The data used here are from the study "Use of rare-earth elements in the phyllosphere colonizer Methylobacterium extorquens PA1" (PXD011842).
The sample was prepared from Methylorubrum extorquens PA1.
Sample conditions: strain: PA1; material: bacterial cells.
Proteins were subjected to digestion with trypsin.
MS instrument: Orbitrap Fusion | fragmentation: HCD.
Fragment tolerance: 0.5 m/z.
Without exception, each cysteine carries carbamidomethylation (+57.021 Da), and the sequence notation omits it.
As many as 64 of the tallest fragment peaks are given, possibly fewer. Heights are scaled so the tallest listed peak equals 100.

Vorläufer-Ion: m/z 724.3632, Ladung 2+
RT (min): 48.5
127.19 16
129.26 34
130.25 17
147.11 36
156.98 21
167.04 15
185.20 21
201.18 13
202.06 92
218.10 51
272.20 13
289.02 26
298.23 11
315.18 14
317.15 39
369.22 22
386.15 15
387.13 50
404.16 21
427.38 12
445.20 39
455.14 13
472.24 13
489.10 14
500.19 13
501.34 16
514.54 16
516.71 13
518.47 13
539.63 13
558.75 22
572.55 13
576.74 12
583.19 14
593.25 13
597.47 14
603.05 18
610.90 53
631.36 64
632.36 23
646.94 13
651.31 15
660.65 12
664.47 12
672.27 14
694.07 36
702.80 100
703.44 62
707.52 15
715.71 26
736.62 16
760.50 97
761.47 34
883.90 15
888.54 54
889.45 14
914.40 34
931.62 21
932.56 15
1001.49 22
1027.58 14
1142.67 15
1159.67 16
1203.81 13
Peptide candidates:
#1 SNSDLK(carb)EWQVAK (confidence 90%)
Mods: carbamylation on K6 | Precursor mass error: +1.1 ppm | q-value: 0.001 | Observed mass: 1446.712 Da | Stretches of unproven order: S1-N2
Annotated peaks:
127.19 16 "unassigned"
129.26 34 "unassigned"
130.25 17 "unassigned"
147.11 36 "y1"
156.98 21 "unassigned"
167.04 15 "unassigned"
185.20 21 "unassigned"
201.18 13 "unassigned"
202.06 92 "b2"
218.10 51 "y2"
272.20 13 "unassigned"
289.02 26 "b3"
298.23 11 "unassigned"
315.18 14 "unassigned"
317.15 39 "y3"
369.22 22 "unassigned"
386.15 15 "b4-H2O"
387.13 50 "b4-NH3"
404.16 21 "b4"
427.38 12 "unassigned"
445.20 39 "y4"
455.14 13 "unassigned"
472.24 13 "unassigned"
489.10 14 "unassigned"
500.19 13 "b5-NH3"
501.34 16 "unassigned"
514.54 16 "unassigned"
516.71 13 "unassigned"
518.47 13 "unassigned"
539.63 13 "unassigned"
558.75 22 "unassigned"
572.55 13 "unassigned"
576.74 12 "unassigned"
583.19 14 "unassigned"
593.25 13 "unassigned"
597.47 14 "unassigned"
603.05 18 "unassigned"
610.90 53 "unassigned"
631.36 64 "y5"
632.36 23 "y5 13C"
646.94 13 "unassigned"
651.31 15 "b11 2+"
660.65 12 "unassigned"
664.47 12 "unassigned"
672.27 14 "unassigned"
694.07 36 "unassigned"
702.80 100 "unassigned"
703.44 62 "unassigned"
707.52 15 "unassigned"
715.71 26 "unassigned"
736.62 16 "unassigned"
760.50 97 "y6"
761.47 34 "y6 13C"
883.90 15 "unassigned"
888.54 54 "unassigned"
889.45 14 "unassigned"
914.40 34 "unassigned"
931.62 21 "y7"
932.56 15 "y7 13C"
1001.49 22 "unassigned"
1027.58 14 "y8-NH3"
1142.67 15 "unassigned"
1159.67 16 "y9"
1203.81 13 "unassigned"